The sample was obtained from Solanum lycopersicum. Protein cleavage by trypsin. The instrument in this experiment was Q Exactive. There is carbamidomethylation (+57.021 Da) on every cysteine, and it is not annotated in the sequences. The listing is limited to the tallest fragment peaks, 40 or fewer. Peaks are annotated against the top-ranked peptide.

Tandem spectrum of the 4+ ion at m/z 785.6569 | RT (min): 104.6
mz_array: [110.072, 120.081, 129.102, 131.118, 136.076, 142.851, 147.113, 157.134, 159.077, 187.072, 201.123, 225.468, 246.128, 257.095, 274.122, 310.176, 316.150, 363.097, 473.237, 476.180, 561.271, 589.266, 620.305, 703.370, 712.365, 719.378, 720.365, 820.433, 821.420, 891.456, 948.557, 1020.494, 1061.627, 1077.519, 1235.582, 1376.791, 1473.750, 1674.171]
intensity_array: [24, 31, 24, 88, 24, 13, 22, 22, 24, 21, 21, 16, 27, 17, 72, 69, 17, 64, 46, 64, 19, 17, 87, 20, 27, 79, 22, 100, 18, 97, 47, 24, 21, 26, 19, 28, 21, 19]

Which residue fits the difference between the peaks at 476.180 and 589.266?
Observed 113.086, residue mass 113.084, matched to leucine or isoleucine (L/I).

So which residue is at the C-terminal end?
K = lysine.

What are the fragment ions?
147.113: y1 +K | 310.176: y2 +Y | 473.237: y3 +Y | 620.305: y4 +F | 719.378: y5 +V | 820.433: y6 +T | 891.456: y7 +A | 1020.494: y8 +E | 1077.519: y9 +G | 1235.582: y11 +GT | 274.122: b2 +IC | 476.180: b4 +SD | 589.266: b5 +I | 712.365: b12^2 | 129.102: y1-H2O | 703.370: b12-H2O^2 | 246.128: a2 | 561.271: a5 | 159.077: internal SA | 187.072: internal GE | 201.123: internal TV | 316.150: internal SDI | 363.097: internal CSD | 110.072: immonium H | 120.081: immonium F | 136.076: immonium Y

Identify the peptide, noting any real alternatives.
1. ICSDILDIIDKHLIPSAGTGEATVFYYK: 0.99

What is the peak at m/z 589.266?
The peak at m/z 589.266 belongs to b5, i.e. the first 5 residues (ICSDI), charge 1+.

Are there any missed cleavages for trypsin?
missed=1; after K11.